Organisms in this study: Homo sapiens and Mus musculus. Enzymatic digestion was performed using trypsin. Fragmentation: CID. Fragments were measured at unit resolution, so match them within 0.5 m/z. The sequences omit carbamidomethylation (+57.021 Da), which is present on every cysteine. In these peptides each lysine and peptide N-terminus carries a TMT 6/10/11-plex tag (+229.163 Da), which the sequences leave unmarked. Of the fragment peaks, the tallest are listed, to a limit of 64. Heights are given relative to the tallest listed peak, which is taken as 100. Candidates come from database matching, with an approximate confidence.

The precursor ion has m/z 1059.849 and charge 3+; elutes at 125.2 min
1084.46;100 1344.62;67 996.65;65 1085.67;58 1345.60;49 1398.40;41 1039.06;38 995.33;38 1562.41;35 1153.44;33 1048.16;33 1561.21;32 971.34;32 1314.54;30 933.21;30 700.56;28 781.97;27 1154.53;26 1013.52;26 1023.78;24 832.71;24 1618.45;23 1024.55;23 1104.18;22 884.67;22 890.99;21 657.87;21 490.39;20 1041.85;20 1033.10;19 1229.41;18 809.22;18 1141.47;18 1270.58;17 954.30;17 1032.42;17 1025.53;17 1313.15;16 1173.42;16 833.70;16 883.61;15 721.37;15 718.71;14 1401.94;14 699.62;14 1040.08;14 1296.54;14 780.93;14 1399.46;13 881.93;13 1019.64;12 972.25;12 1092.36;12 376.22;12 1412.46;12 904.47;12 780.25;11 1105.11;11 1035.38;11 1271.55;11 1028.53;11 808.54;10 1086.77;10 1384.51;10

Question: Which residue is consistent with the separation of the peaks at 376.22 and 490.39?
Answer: Observed difference: 114.17. Matching residue: asparagine (N). Residue mass: 114.04.

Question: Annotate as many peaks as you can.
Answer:
376.22  y1 +K
490.39  y2 +N
995.33  y6
1153.44  y8 +SA
1412.46  y10 +VC
809.22  y12^2 +GM(ox)
1104.18  y18^2
1229.41  y20^2 +SY
721.37  b4
971.34  b6 +SY
1084.46  b7 +I
1141.47  b8 +G
1270.58  b9 +E
1398.40  b11 +GA
883.61  b14^2 +YGM(ox)
933.21  b15^2 +V
1092.36  b18^2 +CSA
1173.42  b19^2 +Y
1344.62  b22^2 +DNL
1401.94  b23^2 +N
1296.54  y9-NH3
780.25  y11^2 or a5
954.30  y15^2 or b6-NH3
972.25  b6 iso1
1154.53  y8 iso1
1271.55  b9 iso1
1399.46  b11 iso1

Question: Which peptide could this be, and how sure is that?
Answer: YTNLSYIGEGAYGM(ox)VCSAYDNLNK 99%

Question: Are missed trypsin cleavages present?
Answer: None.

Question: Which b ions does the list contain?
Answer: b4, b6, b7, b8, b9, b11, b14, b15, b18, b19, b22 and b23.

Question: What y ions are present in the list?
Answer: y1, y2, y6, y8, y10, y12, y18 and y20.